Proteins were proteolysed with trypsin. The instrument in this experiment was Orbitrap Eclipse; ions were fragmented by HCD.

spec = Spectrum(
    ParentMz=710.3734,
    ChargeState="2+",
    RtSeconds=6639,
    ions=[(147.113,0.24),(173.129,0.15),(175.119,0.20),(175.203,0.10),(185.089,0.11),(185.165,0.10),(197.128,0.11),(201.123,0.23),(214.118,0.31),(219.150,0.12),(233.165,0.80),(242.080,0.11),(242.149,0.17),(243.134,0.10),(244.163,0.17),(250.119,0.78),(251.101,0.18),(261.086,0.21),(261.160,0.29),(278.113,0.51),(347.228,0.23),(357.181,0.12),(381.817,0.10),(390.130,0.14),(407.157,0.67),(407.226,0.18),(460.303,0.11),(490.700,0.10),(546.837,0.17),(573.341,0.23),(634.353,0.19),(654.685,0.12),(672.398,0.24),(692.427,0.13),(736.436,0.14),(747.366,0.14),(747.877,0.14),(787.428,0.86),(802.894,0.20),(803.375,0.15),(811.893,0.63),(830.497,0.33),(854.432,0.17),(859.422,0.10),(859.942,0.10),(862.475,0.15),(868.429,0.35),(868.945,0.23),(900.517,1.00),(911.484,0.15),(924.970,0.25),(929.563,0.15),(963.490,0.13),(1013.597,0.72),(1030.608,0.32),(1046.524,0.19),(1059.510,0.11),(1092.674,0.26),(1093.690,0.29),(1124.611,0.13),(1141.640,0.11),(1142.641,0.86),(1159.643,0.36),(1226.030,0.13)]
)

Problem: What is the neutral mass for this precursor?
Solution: Applying (m/z − 1.00728) × 2 yields 1418.732 Da.

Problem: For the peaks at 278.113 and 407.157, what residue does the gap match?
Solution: Observed 129.044, residue mass 129.043, matched to glutamate (E).

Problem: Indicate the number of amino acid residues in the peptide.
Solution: 12 amino acid residues.

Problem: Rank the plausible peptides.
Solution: NYELLDVVEAVR
P(correct): 99%

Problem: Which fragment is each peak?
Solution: {"175.119": "y1", "250.119": "a2", "261.086": "b2-17", "278.113": "b2", "390.130": "b3-17", "407.157": "b3", "573.341": "y5", "672.398": "y6", "787.428": "y7", "900.517": "y8", "1013.597": "y9", "1124.611": "y10-18", "1142.641": "y10"}

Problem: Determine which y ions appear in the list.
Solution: y1, y5, y6, y7, y8, y9 and y10.

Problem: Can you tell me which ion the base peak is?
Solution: The peak at m/z 900.517 is y8: the last 8 residues (LDVVEAVR), charge 1+.

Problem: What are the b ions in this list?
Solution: b2 and b3.